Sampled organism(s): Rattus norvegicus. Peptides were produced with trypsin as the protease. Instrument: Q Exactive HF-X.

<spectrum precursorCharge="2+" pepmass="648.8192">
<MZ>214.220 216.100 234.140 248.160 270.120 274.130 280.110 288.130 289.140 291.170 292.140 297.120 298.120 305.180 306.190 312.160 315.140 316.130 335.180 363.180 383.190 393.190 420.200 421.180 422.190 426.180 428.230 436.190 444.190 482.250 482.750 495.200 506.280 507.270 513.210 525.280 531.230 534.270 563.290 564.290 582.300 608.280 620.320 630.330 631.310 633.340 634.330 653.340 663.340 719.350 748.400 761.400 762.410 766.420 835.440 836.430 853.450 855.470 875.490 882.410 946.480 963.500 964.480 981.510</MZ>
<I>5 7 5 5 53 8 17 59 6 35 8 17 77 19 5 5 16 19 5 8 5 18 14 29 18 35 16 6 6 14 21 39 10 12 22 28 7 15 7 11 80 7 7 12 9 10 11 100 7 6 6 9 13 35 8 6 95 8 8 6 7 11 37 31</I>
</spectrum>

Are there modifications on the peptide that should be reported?
No, none.

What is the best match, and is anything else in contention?
1. EWQSLAGPHGSK (firm, 99%)

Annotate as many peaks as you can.
216.100: internal QS
288.130: a2
291.170: y3
292.140: internal GPH
298.120: b2-18
316.130: b2
363.180: internal AGPH
426.180: b3-18
428.230: y4
444.190: b3
482.250: y10-18^2
482.750: y10-17^2
507.270: y5-18
513.210: b4-18
525.280: y5
531.230: b4
564.290: y6-18
582.300: y6
653.340: y7
748.400: y8-18
766.420: y8
835.440: y9-18
836.430: y9-17
853.450: y9
963.500: y10-18
964.480: y10-17
981.510: y10

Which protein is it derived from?
Peroxisomal bifunctional enzyme (Ehhadh, P07896), residues 710 to 721.

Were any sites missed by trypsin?
No missed cleavages.

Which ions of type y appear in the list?
y3, y4, y5, y6, y7, y8, y9 and y10.

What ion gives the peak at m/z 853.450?
That peak, m/z 853.450, is y9: the last 9 residues (SLAGPHGSK), charge 1+.